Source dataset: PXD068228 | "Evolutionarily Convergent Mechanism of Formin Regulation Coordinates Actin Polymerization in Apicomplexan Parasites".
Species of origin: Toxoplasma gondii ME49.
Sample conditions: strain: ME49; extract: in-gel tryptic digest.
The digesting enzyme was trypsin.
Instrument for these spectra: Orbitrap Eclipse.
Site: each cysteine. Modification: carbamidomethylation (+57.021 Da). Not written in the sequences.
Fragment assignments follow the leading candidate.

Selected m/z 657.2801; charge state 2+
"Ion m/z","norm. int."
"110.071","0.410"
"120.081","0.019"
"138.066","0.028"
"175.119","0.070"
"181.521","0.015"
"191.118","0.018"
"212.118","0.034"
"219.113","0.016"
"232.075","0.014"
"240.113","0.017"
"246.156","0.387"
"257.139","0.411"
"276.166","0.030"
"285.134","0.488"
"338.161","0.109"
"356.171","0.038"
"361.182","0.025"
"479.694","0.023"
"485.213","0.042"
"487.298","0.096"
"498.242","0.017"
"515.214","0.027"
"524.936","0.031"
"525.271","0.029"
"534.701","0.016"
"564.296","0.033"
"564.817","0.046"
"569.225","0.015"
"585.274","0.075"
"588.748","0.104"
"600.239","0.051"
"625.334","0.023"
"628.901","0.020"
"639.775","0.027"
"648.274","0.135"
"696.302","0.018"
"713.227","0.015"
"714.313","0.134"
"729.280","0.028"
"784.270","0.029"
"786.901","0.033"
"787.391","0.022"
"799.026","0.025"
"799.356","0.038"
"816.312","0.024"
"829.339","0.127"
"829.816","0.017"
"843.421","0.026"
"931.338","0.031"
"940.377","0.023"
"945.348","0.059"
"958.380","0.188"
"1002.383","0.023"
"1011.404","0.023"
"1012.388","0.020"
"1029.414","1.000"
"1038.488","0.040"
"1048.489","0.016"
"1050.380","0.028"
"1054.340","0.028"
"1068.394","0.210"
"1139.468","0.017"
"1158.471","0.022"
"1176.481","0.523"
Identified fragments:
y9 1029.41
y10 1176.48
b2 285.13
a2 257.14
imm(H) 110.07
y2 246.16
b9 1068.39
y8 958.38
precursor-18(2+) 648.27
y6 714.31
y7 829.34
b3-18 338.16
y10(2+) 588.75
y5 585.27
y1 175.12
b5 600.24
b4 485.21
b3 356.17
b9-18 1050.38
b6 729.28
y9(2+) 515.21
y3 361.18
b7 816.31
y9-18 1011.40
y8-18 940.38
y8(2+) 479.69
y10-18 1158.47
y9-17 1012.39
imm(F) 120.08
int(FA-28) 191.12
y6-18 696.30
y4 498.24
int(FA) 219.11
b9(2+) 534.70
Possible peptides:
1) HFAEDESHDAR (very strong)
Mods: none
Formula: C54H76N18O21
Calculated mass: 1312.5432 Da
Precursor mass error: +1.8 ppm
Explained intensity: 85%
Cleavages seen: 10 of 10
From protein: Cell-cycle-control protein (Translation regulation), putative (TGME49_320430, A0A125YY09)
Taxon: Toxoplasma gondii
Precursor neutral mass: 1312.546 Da
Stretches of unproven order: none